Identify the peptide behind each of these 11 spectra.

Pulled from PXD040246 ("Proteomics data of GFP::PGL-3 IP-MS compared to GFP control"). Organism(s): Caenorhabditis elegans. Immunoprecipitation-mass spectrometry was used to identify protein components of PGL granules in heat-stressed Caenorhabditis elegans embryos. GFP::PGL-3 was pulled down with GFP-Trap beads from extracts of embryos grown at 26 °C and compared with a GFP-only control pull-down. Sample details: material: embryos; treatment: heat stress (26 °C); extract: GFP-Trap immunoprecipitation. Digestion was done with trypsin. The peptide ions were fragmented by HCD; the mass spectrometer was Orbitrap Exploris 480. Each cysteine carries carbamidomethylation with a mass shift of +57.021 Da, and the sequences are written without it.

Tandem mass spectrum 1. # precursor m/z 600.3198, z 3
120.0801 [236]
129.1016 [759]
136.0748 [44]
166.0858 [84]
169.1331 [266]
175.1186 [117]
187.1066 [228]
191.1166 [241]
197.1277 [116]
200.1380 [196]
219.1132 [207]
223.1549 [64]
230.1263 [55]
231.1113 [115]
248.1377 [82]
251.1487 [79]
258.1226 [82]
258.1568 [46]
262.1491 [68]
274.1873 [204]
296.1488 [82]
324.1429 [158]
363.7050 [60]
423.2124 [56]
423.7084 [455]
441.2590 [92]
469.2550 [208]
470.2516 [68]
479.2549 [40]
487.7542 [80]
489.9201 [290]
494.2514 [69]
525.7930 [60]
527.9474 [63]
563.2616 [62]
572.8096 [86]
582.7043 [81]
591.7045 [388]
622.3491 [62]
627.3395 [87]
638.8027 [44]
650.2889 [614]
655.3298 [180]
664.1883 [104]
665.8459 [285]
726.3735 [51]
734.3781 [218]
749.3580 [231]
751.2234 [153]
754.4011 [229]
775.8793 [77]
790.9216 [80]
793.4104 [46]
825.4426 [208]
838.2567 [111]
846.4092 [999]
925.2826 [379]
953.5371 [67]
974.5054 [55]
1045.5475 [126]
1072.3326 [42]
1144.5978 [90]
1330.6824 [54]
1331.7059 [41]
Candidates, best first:
1) AFIHWVAKPVSCEVR [high, 99%]
Monoisotopic mass: 1797.9348 Da
Ions assigned: 846.41: y7, 650.29: y5, 423.71: y7++, 489.92: y12+++, 665.85: y11++, 169.13: internal PV-CO, 191.12: a2, 120.08: immonium F, 749.36: y6, 754.40: b6, 187.11: internal VS, 734.38: y12++, 469.26: b4, 825.44: b7, 219.11: b2, 274.19: y2, 200.14: internal AK, 655.33: b5, 324.14: internal HW, 1045.55: y9, 175.12: y1, 197.13: internal PV, 441.26: a4, 1144.60: y10, 627.34: a5, 572.81: y10++, 296.15: internal HW-CO, 487.75: y8++, 790.92: y13++, 251.15: internal IH, 494.25: internal HWVA, 953.54: b8, 223.15: internal IH-CO, 563.26: y4, 525.79: b9++, 423.21: internal HWV, 974.51: y8, 1330.68: y11

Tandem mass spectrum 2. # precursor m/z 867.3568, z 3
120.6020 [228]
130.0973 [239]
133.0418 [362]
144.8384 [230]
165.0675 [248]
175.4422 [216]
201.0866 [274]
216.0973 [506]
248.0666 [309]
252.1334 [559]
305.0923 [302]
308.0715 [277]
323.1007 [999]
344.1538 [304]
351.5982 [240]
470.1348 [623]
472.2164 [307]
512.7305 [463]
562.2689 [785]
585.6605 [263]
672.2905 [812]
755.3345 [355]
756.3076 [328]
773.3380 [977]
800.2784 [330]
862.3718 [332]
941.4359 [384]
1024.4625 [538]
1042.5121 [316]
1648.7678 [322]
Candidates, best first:
1) TNQQAETPATVAESQDEGCLM[Oxidation]CSG [fairly high, 90%]
Monoisotopic mass: 2599.0472 Da
Ions assigned: 323.10: y3, 773.34: b7, 672.29: b6, 470.13: y4, 1024.46: b10-H2O, 216.10: b2, 941.44: b9, 133.04: immonium C(cam), 755.33: b7-H2O, 800.28: y7, 756.31: b7-NH3, 248.07: internal CS, 472.22: b4, 344.15: b3, 305.09: y3-H2O, 308.07: internal M[Oxidation]C, 201.09: internal AE

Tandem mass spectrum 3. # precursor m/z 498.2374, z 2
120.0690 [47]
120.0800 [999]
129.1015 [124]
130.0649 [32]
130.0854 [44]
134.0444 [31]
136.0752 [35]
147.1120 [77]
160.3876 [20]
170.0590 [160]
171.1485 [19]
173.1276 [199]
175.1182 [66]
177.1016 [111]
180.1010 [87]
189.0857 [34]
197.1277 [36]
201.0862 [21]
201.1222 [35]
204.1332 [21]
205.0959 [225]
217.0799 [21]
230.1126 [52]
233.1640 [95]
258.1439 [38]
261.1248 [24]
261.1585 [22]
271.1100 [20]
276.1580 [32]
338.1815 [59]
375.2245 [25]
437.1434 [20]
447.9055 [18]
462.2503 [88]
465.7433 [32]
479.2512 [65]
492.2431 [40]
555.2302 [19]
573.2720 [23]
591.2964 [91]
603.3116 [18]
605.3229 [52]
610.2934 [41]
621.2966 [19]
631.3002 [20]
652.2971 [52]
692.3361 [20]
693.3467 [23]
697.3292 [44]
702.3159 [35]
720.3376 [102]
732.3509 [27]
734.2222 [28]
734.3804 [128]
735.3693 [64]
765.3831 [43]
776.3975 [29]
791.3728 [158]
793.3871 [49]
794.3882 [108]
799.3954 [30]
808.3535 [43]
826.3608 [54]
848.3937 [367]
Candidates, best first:
1) FGAEESVEK [high, 99%]
Monoisotopic mass: 994.4607 Da
Ions assigned: 120.08: immonium F, 848.39: y8, 205.10: b2, 791.37: y7, 129.10: y1-H2O, 177.10: a2, 720.34: y6, 591.30: y5, 462.25: y4, 147.11: y1, 130.09: y1-NH3, 258.14: y2-H2O, 189.09: internal ES-CO, 375.22: y3, 217.08: internal ES, 201.09: internal AE

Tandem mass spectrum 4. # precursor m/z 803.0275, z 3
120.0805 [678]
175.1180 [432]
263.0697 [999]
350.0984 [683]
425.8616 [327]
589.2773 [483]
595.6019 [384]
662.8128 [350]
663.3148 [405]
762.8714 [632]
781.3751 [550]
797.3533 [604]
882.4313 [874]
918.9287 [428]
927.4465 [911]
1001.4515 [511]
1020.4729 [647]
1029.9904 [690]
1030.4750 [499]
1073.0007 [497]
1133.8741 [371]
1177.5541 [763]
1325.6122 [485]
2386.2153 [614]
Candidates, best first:
1) M[Oxidation]DSGFNSQSLFGTHTSSTPSFR [fairly high, 90%]
Monoisotopic mass: 2406.0546 Da
Ions assigned: 263.07: b2, 927.45: y17++, 882.43: y8, 1177.55: y11, 350.10: b3, 120.08: immonium F, 1020.47: y19-H2O++, 762.87: y14++, 797.35: p-NH3+++, 781.38: y7, 1073.00: y20++, 589.28: y11++, 175.12: y1, 918.93: y17-NH3++, 663.31: y12++ isotope, 662.81: y12++

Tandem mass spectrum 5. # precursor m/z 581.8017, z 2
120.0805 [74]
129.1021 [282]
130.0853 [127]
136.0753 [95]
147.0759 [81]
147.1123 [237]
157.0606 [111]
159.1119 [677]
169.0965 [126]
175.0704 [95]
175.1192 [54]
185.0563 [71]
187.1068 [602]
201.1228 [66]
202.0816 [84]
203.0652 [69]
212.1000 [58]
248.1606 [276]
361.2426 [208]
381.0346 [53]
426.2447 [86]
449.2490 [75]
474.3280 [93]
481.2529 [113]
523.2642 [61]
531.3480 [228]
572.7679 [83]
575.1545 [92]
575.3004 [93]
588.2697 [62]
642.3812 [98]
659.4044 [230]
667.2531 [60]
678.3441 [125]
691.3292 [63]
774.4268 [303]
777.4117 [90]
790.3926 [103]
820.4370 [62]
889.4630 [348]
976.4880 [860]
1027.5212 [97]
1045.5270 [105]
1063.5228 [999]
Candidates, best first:
1) VSSDDQGLLTK [high, 99%]
Monoisotopic mass: 1161.5877 Da
Ions assigned: 1063.52: y10, 976.49: y9, 159.11: a2, 187.11: b2, 889.46: y8, 774.43: y7, 129.10: y1-H2O, 248.16: y2, 147.11: y1, 659.40: y6, 531.35: y5, 361.24: y3, 130.09: y1-NH3, 169.10: b2-H2O, 157.06: internal SS-H2O, 1045.53: y10-H2O, 642.38: y6-NH3, 175.07: internal SS, 474.33: y4, 147.08: internal SS-CO, 185.06: internal SD-H2O, 203.07: internal SD, 523.26: y10-H2O++

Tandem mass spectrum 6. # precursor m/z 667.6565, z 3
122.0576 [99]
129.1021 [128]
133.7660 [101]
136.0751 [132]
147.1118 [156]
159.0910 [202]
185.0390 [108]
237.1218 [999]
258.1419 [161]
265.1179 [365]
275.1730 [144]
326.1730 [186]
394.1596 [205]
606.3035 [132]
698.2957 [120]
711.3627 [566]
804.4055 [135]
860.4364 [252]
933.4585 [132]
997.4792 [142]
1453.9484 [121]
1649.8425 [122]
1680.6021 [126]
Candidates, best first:
1) TYEWPIDVHLEEVDQK [high, 99%]
Monoisotopic mass: 1999.9527 Da
Ions assigned: 237.12: a2, 711.36: y12++, 265.12: b2, 860.44: y7, 394.16: b3, 159.09: immonium W, 326.17: internal PID, 258.14: y2-NH3, 147.11: y1, 275.17: y2, 997.48: y8, 804.41: y13++, 606.30: y10++, 136.08: immonium Y, 129.10: y1-H2O

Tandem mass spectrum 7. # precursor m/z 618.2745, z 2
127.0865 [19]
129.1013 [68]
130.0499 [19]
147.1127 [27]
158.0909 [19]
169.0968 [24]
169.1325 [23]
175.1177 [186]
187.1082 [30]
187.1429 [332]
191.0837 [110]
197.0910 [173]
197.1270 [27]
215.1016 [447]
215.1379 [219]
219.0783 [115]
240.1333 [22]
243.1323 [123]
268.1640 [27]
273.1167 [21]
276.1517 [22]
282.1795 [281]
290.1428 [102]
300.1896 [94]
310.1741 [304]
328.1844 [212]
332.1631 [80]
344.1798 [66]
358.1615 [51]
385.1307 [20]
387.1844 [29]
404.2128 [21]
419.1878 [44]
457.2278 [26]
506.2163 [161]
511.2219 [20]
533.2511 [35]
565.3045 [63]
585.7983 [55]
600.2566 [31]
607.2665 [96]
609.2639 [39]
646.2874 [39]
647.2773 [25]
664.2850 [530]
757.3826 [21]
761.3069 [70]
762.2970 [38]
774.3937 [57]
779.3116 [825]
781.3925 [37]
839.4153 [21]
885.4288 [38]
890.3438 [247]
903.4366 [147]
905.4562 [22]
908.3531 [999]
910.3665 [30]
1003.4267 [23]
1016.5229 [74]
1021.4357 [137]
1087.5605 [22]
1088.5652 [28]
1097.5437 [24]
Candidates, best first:
1) [Acetyl]-ATLEDGTSEDR [high, 99%]
Monoisotopic mass: 1234.5313 Da
Ions assigned: 908.35: y8, 779.31: y7, 664.29: y6, 215.10: b2, 187.14: internal TL-CO, 310.17: b3-H2O, 890.34: y8-H2O, 215.14: internal TL, 328.18: b3, 175.12: y1, 197.09: b2-H2O, 506.22: y4, 1021.44: y9, 243.13: internal LE, 290.14: y2, 607.27: y5, 300.19: a3, 761.31: y7-H2O, 344.18: internal TLE, 358.16: internal LED, 419.19: y3, 609.26: p-H2O++, 187.11: a2, 197.13: internal TL-H2O, 457.23: b4, 1003.43: y9-H2O, 273.12: y2-NH3, 511.22: y9++, 158.09: y1-NH3

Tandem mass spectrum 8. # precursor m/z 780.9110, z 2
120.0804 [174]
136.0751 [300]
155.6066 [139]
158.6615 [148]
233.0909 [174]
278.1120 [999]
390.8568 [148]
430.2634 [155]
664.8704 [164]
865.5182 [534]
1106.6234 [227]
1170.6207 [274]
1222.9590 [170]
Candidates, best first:
1) YNISAM[Oxidation]PTFIFLK [fairly high, 90%]
Monoisotopic mass: 1559.8058 Da
Ions assigned: 278.11: b2, 865.52: y7, 136.08: immonium Y, 1170.62: y10, 1106.62: y10-CH4SO, 120.08: immonium F

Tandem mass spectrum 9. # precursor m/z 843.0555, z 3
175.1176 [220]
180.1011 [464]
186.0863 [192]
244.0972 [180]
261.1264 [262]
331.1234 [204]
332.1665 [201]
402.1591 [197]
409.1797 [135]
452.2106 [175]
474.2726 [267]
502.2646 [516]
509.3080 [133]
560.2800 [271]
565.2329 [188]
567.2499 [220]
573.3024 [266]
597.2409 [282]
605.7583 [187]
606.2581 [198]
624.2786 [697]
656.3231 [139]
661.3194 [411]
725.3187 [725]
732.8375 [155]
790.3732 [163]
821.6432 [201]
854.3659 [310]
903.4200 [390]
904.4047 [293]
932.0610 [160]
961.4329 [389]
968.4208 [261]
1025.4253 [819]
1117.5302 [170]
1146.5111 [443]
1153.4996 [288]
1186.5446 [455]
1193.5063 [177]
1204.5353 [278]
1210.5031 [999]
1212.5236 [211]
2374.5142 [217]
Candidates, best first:
1) LM[Oxidation]AGIATNDVDSIGQGNETGGTSM[Oxidation]R [high, 99%]
Monoisotopic mass: 2526.1326 Da
Ions assigned: 1210.50: y12, 1025.43: y10, 725.32: y7, 624.28: y6, 502.26: b5, 1186.54: b12-H2O, 1146.51: y12-CH4SO, 661.32: y7-CH4SO, 903.42: b9, 961.43: y10-CH4SO, 854.37: y8, 904.40: y9-CH4SO, 1153.50: y11, 597.24: y12-NH3++, 1204.54: b12, 560.28: y6-CH4SO, 474.27: a5, 573.30: b6, 261.13: b2, 968.42: y9, 567.25: y5, 175.12: y1, 331.12: internal TND, 332.17: b3, 606.26: y6-H2O, 402.16: internal ATND, 186.09: internal GQ, 605.76: y12++, 1193.51: y12-NH3, 1117.53: b11, 409.18: y3, 509.31: b6-CH4SO

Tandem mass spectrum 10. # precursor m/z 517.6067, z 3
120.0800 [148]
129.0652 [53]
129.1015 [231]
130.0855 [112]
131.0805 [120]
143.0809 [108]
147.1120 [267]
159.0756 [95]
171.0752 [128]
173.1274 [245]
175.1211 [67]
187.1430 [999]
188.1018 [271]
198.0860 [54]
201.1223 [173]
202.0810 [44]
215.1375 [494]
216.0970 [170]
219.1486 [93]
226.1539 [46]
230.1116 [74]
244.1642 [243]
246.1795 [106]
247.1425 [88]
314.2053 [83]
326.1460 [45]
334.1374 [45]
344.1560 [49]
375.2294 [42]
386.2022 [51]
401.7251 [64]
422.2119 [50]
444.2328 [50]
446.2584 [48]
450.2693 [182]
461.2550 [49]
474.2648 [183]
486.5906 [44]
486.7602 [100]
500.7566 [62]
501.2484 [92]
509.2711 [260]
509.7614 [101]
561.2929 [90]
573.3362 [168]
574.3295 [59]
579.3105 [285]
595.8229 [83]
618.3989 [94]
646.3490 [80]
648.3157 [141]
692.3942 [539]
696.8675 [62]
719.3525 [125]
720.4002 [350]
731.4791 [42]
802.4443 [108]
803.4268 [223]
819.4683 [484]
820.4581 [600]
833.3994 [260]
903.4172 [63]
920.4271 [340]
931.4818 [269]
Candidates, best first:
1) GTTTSNEEIFKVPK [fairly high, 90%]
Monoisotopic mass: 1549.7988 Da
Ions assigned: 147.11: y1, 244.16: y2, 129.10: y1-H2O, 120.08: immonium F, 131.08: a2, 130.09: y1-NH3, 159.08: b2, 618.40: y5, 595.82: y10++, 646.35: y11++, 696.87: y12++, 226.15: y2-H2O, 731.48: y6

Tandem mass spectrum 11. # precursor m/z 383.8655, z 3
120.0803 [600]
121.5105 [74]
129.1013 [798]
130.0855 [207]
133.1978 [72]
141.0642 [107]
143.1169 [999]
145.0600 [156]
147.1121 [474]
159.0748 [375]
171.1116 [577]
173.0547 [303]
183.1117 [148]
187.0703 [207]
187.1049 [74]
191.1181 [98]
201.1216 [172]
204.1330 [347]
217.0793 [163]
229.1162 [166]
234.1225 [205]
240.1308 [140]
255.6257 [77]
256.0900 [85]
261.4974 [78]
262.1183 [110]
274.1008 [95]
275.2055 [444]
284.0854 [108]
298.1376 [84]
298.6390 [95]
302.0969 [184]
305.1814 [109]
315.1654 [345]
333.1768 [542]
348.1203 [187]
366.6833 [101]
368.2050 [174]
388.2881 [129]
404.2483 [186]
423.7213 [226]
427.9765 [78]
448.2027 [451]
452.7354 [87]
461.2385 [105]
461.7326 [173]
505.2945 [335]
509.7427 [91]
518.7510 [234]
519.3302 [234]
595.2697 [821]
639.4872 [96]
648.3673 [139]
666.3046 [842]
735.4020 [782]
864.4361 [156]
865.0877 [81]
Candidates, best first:
1) IDGESEMIKK [high, 99%]
Monoisotopic mass: 1148.5747 Da
Ions assigned: 129.10: y1-H2O, 735.40: y6, 147.11: y1, 275.21: y2, 519.33: y4, 518.75: y9++, 423.72: y7-H2O++, 130.09: y1-NH3, 348.12: internal SEM, 302.10: internal DGE, 368.21: y6++, 201.12: a2, 229.12: b2, 864.44: y7, 648.37: y5, 388.29: y3, 284.09: internal DGE-H2O, 461.24: y8++, 274.10: internal GES, 509.74: y9-H2O++, 256.09: internal GES-H2O